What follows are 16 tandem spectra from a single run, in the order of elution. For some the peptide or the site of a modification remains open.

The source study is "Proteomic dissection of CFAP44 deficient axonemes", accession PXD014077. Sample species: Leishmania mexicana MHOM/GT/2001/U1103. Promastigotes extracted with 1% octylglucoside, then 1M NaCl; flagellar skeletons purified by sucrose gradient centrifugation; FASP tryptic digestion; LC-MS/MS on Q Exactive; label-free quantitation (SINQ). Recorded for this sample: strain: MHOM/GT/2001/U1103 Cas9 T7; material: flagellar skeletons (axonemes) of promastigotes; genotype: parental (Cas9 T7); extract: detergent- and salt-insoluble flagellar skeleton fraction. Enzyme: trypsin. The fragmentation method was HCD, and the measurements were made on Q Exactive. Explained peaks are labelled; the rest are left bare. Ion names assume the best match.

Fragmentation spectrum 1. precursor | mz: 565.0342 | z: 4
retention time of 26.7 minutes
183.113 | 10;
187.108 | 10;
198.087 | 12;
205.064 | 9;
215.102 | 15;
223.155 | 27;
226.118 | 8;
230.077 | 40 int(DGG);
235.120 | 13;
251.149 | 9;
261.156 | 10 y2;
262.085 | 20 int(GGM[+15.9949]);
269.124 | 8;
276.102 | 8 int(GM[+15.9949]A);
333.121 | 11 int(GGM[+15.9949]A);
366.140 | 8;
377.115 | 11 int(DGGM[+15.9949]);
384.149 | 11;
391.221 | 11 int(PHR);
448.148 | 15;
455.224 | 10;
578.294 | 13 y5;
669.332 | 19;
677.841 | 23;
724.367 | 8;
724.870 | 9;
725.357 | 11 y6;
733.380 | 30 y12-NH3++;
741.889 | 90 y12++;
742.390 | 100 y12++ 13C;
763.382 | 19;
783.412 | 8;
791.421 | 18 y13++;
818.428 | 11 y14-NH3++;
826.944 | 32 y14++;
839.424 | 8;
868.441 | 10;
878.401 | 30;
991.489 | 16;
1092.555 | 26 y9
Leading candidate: GAVDGGM[+15.9949]AVPHRPNRFPGYNK with an M+1 precursor
Match confidence: high, 90%

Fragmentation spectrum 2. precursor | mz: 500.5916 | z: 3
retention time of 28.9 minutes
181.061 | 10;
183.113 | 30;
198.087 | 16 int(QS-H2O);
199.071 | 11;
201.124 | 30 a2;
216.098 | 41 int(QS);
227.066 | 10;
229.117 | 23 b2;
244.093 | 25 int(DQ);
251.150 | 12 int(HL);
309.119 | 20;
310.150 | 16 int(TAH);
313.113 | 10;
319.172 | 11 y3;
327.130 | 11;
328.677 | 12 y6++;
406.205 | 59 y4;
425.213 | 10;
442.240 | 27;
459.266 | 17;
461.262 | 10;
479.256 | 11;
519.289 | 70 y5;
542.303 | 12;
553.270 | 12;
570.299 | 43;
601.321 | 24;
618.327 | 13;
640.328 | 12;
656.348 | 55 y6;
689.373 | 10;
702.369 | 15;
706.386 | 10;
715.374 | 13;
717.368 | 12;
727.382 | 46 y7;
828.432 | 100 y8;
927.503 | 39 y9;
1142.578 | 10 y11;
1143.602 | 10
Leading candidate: LDQSQVTAHLSGSR with an M+1 precursor
Match confidence: very high, 98%

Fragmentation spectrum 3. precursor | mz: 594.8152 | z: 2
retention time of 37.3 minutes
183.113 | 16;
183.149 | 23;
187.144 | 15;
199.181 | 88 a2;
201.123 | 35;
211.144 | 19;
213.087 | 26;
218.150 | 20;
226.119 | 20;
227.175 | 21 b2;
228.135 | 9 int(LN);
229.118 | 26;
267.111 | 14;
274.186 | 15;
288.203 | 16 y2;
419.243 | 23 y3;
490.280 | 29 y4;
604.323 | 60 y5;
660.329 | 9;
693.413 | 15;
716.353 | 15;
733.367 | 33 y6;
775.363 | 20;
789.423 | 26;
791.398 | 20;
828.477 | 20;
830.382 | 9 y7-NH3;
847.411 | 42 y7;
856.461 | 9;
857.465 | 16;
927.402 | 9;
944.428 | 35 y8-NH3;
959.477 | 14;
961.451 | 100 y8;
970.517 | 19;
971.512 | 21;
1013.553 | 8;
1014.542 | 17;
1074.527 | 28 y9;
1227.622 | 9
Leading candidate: LLNNENAMLR with an M+1 precursor
Match confidence: very high, 99%

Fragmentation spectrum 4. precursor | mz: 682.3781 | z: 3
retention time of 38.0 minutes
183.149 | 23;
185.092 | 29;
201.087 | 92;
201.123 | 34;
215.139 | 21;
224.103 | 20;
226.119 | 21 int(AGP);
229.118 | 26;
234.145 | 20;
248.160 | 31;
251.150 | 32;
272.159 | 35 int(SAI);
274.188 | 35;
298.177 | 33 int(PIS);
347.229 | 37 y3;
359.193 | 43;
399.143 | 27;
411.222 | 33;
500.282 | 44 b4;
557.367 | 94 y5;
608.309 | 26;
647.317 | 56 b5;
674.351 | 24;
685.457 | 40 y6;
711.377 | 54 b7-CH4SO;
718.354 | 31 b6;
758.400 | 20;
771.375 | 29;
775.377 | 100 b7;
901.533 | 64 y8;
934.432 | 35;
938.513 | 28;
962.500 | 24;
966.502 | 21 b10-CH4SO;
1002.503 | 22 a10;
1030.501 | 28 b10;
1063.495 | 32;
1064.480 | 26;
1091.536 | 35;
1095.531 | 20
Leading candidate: RTIEM[+15.9949]AGPSAITDKPISLK with an M+1 precursor
Match confidence: very high, 99%

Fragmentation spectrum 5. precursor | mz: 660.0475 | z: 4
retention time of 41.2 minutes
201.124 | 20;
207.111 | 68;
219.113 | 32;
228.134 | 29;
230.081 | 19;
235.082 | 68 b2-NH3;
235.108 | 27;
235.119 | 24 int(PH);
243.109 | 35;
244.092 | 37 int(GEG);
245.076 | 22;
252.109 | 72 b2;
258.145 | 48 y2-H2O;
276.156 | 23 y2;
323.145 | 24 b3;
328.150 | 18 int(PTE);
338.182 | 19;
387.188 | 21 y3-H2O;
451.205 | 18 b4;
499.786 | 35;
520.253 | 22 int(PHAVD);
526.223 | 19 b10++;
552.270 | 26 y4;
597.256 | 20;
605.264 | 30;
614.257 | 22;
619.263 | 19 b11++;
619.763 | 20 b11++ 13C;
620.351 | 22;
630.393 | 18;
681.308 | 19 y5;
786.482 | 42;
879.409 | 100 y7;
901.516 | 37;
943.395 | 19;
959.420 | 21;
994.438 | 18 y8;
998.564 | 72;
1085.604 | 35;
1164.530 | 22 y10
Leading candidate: NHAQYHGEGGWPHAVDPTEFEEK with an M+2 precursor
Match confidence: very high, 99%

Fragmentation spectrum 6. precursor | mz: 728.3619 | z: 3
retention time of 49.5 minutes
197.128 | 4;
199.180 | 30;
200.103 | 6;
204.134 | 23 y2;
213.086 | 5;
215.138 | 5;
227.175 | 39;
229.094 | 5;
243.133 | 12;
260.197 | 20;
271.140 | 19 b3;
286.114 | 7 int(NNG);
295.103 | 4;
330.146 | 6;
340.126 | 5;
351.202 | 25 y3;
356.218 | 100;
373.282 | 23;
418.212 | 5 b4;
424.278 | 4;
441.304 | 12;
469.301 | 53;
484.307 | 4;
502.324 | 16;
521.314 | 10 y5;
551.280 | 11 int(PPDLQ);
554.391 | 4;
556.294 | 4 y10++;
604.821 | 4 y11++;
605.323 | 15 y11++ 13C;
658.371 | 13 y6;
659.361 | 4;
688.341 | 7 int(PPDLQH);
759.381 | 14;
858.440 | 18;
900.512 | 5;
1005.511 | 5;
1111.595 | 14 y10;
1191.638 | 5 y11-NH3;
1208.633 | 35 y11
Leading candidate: AAQFANNGAEPPDLQHAVFGK with an M+1 precursor
Match confidence: moderate, 80%
Not ruled out: AAQFANN[+0.9840]GAEPPDLQHAVFGK (very low, 5%)

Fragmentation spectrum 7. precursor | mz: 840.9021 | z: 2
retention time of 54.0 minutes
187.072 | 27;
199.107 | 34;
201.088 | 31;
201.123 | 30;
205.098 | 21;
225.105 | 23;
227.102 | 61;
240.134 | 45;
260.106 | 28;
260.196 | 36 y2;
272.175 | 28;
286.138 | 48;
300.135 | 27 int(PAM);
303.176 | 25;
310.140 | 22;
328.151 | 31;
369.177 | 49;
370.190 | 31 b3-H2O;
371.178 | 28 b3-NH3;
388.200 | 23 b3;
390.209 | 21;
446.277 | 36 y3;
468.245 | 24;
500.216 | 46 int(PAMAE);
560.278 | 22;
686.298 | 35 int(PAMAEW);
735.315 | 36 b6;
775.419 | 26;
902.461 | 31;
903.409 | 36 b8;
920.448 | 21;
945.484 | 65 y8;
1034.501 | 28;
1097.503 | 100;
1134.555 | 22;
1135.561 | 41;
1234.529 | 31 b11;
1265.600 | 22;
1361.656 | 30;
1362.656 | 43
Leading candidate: KMQSMEPAMAEWIK with an M+1 precursor
Match confidence: high, 85%

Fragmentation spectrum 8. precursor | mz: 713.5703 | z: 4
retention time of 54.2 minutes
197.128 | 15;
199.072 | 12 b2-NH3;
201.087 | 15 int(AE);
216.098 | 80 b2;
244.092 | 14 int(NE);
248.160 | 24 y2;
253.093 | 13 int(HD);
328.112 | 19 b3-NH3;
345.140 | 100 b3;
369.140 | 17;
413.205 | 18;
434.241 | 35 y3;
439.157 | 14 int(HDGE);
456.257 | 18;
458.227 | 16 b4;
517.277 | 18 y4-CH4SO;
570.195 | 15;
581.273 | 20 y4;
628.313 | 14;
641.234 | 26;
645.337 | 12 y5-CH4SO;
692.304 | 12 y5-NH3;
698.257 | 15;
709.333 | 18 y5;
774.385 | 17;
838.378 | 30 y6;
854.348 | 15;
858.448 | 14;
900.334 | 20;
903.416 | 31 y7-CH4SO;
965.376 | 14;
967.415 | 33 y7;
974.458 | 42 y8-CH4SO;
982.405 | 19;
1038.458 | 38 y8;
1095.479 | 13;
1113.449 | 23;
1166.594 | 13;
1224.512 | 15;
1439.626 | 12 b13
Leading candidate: TNEIQNVAMHDGEMQIAEEQM[+15.9949]WTK with an M+2 precursor
Match confidence: high, 85%

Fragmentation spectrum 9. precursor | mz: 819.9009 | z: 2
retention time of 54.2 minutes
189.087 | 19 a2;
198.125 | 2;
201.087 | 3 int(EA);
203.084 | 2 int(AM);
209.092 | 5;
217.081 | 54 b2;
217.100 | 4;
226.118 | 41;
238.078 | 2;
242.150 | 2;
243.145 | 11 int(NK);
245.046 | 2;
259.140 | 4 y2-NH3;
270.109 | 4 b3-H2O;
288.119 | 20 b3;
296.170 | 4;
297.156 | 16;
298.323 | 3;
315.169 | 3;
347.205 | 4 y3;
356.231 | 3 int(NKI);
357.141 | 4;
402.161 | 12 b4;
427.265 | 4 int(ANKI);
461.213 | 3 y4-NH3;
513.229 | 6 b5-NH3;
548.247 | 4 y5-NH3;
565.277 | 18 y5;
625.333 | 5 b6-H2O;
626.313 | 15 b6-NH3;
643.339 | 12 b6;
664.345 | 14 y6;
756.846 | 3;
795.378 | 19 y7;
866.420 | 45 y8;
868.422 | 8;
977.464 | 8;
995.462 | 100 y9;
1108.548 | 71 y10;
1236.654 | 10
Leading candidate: SEANKIEAMVSMATR with an M+1 precursor
Match confidence: very high, 99%

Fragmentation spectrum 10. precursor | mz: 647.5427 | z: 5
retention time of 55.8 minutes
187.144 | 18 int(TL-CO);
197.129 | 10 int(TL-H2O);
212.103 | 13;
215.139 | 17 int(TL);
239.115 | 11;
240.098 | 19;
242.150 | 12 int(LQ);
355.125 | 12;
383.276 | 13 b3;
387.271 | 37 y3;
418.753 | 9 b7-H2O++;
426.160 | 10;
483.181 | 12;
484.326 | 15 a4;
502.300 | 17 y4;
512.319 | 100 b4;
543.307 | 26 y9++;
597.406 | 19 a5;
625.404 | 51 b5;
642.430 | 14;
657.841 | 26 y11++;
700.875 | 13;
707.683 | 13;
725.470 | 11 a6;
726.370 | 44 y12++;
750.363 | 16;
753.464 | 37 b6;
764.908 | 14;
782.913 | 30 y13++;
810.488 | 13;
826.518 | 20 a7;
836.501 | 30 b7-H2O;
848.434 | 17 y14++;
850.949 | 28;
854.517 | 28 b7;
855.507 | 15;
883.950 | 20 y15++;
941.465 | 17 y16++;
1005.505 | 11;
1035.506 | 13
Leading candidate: RLLELQTLQQQDAMLHNDNVVRDDVLR with an M+1 precursor
Match confidence: high, 90%

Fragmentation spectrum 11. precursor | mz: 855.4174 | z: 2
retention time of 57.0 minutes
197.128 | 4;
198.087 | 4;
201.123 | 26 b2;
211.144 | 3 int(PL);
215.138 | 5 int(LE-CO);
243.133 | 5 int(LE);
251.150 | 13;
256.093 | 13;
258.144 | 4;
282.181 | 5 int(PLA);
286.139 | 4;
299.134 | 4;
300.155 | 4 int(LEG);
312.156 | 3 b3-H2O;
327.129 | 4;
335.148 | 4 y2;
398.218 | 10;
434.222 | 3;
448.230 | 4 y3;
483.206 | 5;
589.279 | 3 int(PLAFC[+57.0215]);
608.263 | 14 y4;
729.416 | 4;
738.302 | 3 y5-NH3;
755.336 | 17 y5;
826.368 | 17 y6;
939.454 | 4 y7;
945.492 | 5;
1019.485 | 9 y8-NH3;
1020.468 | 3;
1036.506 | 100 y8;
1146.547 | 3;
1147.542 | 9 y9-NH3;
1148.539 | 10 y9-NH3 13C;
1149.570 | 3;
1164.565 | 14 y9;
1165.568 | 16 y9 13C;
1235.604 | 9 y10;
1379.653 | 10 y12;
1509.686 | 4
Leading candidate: SLEGSAQPLAFC[+57.0215]LC[+57.0215]R with an M+1 precursor
Match confidence: very high, 99%

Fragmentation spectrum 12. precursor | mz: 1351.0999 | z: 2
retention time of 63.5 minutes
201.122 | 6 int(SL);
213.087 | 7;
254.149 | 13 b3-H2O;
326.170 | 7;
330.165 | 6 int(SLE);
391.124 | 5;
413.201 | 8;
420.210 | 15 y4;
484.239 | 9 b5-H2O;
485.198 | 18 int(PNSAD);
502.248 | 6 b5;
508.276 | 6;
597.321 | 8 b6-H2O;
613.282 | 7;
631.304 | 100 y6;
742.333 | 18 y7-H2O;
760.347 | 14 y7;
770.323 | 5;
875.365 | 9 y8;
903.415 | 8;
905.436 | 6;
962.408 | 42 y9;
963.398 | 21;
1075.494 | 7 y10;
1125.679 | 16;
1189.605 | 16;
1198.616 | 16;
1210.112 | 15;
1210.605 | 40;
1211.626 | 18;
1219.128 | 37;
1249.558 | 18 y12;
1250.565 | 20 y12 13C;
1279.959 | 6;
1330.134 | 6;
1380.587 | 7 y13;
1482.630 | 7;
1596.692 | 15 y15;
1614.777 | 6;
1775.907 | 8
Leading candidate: ASLETLC[+57.0215]ETVDTMSSISDEPNSADK with an M+1 precursor
Match confidence: high, 90%

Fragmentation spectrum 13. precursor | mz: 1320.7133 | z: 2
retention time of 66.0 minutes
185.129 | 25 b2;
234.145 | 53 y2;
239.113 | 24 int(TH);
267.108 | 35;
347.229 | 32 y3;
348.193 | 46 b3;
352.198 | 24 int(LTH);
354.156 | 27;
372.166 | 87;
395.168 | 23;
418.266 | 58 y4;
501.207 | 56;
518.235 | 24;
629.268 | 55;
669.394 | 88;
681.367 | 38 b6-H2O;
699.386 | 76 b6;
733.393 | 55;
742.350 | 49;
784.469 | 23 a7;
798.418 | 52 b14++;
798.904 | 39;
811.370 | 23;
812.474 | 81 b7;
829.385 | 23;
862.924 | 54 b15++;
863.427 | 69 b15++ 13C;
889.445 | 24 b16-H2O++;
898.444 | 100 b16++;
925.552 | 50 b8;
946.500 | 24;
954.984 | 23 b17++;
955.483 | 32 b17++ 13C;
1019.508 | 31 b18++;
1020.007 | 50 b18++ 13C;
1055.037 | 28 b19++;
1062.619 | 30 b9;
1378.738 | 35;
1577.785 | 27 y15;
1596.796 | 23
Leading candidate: IAYLTHILHTTSEDEALEAIALSK with an M+1 precursor
Match confidence: high, 90%

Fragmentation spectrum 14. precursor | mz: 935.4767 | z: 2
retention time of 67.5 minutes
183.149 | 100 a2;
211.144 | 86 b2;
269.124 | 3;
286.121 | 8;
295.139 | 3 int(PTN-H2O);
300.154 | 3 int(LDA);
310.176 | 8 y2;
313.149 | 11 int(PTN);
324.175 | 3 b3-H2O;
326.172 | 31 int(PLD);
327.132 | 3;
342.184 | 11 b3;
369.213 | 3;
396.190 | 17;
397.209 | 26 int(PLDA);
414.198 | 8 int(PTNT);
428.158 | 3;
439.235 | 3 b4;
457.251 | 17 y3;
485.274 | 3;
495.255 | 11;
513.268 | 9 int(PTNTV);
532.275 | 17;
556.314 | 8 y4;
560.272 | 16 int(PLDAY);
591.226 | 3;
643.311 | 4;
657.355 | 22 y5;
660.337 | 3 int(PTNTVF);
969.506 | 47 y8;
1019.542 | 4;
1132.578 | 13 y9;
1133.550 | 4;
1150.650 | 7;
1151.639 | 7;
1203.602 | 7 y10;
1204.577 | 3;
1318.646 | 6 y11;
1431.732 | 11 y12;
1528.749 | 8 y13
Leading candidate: PIMPLDAYPTNTVFYK
Match confidence: very high, 99%

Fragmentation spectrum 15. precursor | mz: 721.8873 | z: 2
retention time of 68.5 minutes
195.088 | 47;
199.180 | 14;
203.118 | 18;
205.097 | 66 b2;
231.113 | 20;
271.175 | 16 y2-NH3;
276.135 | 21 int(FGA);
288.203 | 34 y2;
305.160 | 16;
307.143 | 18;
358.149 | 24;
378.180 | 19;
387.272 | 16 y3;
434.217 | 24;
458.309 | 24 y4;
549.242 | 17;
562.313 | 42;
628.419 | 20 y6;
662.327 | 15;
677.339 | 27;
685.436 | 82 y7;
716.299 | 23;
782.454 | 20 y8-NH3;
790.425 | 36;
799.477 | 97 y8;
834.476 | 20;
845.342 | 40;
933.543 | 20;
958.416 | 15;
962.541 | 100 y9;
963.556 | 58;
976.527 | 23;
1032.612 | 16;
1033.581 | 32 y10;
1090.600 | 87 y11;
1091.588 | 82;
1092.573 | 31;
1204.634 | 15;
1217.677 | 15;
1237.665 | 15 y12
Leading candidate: GFFGAYNGGLAVLR with an M+1 precursor
Match confidence: very high, 99%

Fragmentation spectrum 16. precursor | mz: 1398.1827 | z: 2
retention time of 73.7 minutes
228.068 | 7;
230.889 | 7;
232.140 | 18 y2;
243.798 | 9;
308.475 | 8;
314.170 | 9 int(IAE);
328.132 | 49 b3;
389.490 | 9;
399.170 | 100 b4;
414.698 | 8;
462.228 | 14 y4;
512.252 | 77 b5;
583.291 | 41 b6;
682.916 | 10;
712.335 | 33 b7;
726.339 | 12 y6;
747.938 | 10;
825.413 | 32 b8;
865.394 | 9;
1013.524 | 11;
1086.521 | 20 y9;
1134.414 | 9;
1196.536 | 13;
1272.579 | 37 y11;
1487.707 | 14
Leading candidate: C[+39.9949]IAAIAELAENGLTIADNFVTYTEGR
Match confidence: low, 40%